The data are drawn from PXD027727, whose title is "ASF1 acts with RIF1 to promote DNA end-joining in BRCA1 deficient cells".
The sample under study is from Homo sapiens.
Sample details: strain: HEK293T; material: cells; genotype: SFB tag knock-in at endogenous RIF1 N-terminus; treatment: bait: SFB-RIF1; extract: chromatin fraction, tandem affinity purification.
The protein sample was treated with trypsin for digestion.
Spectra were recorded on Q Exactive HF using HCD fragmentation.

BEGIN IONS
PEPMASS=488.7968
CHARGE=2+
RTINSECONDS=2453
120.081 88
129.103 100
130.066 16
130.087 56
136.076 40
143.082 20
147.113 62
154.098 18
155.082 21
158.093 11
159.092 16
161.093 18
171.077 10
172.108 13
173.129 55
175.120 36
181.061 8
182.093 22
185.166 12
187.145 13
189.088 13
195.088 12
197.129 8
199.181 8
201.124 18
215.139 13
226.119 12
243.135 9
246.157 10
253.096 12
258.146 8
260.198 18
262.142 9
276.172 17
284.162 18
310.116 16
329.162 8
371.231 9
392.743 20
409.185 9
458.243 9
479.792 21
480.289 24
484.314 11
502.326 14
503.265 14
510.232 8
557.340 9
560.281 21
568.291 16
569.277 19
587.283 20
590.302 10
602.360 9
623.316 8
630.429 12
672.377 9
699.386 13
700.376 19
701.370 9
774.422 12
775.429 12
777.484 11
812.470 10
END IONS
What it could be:
  QAFKELLK | confident
Calculated mass: 975.5753 Da; Precursor mass error: +3.8 ppm; Backbone bonds with an ion: 4 of 7; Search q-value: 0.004; Protein's organism: Homo sapiens; Observed mass: 975.579 Da
Fragment matches: F immonium at 120.081 | y1-H2O at 129.103 | y1-NH3 at 130.087 | y1 at 147.113 | a2 at 172.108 | b2-H2O at 182.093 | y2 at 260.198 | b3-H2O at 329.162 | internal-KEL at 371.231 | b4-NH3 at 458.243 | parent-H2O++ at 479.792 | parent-NH3++ at 480.289 | y4-H2O at 484.314 | y4 at 502.326 | b5-NH3 at 587.283 | b6-H2O at 699.386 | b6-NH3 at 700.376 | y6 at 777.484 | b7-H2O at 812.470